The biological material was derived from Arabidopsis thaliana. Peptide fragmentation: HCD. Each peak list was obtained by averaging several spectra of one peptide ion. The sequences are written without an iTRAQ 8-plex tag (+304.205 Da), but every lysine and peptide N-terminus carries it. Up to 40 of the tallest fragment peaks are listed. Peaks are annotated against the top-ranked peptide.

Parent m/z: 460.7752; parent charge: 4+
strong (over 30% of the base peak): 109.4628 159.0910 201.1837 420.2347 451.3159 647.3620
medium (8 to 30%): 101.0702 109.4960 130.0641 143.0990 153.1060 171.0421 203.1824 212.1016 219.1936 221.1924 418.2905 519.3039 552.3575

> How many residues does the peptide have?
Number of residues: 10.

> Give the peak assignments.
y1 at 451.32 | y2 at 552.36 | b1 at 420.23 | b2 at 519.30 | b3 at 647.36 | Q immonium at 101.07 | W immonium at 159.09

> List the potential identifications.
DVQWLQTITK
How sure: very high

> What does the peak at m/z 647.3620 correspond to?
m/z 647.3620: b3, the first 3 residues (DVQ), charge 1+.

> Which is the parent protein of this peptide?
Glycolate oxidase 1 (GLO1, Q9LRR9), residues 215 to 224.